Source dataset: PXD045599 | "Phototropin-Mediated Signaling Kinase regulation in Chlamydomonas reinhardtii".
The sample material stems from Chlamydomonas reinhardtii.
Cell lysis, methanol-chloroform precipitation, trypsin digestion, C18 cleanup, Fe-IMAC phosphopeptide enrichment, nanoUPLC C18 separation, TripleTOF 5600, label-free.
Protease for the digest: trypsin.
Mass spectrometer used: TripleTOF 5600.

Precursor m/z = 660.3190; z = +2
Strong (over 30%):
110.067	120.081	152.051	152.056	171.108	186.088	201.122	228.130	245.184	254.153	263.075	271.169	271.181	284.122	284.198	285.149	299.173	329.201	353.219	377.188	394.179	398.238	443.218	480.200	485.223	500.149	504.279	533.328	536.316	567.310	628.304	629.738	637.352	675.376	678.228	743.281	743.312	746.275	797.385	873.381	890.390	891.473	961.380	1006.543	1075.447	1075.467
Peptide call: LGGAVDDDM[Oxidation]ANLL (99%)
Modified residues: oxidation on M9
Molecular formula: C54H90N14O22S
Monoisotopic mass: 1318.6075 Da
Mass error: +12.1 ppm
Matched intensity: 23%
Cleavages seen: 7 of 12
From protein: ATP-dependent Clp protease proteolytic subunit (CHLRE_12g486100v5, A8IL21)
Position in protein: 83-95
Peptide ends: one end was not made by the enzyme
Residues the ladder does not order: L1-G3, M9-A10
Peak assignments:
228.130 b3
743.312 b8
1075.467 y10-NH3
186.088 int. GGA
245.184 y2
299.173 b4
398.238 b5
628.304 b7
961.380 b10
1075.447 b11